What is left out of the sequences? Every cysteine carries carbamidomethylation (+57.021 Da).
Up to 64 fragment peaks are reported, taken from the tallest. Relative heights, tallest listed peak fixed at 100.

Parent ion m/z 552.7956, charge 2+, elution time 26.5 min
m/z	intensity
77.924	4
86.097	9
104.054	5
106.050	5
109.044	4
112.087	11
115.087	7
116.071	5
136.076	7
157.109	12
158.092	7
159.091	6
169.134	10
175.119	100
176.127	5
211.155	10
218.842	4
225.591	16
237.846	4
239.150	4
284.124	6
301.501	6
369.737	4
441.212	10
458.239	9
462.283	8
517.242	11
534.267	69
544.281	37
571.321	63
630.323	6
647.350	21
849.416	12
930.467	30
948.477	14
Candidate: RVYDLPADR
Certainty: secure, 99%
Elemental formula: C48H77N15O15; Monoisotopic mass: 1103.5724 Da; Intensity explained: 81%; Backbone bonds with an ion: 5 of 8; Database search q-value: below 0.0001; Protein: Cysteine dioxygenase family protein (OGH68_32120, A0ABY6IIX1); Protein positions: 185-193; Neutral mass: 1103.577 Da
Interpreted peaks:
175.119	y1
534.267	b4
571.321	y5
544.281	prec-NH3²⁺
930.467	b8
647.350	b5
948.477	y8
157.109	y1-H2O
849.416	y7
517.242	b4-NH3
112.087	imm. R-NH3
441.212	y4-NH3
458.239	y4
86.097	imm. L/I
158.092	y1-NH3
136.076	imm. Y
630.323	b5-NH3
284.124	PAD internal
239.150	b2-NH3

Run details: Sample origin: Streptomyces peucetius subsp. caesius. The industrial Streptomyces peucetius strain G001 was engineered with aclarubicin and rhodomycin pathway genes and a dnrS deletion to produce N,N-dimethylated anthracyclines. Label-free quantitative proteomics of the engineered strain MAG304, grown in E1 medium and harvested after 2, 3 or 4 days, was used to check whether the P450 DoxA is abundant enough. Protease for the digest: trypsin. Acquisition details: instrument Q Exactive HF, fragmentation HCD.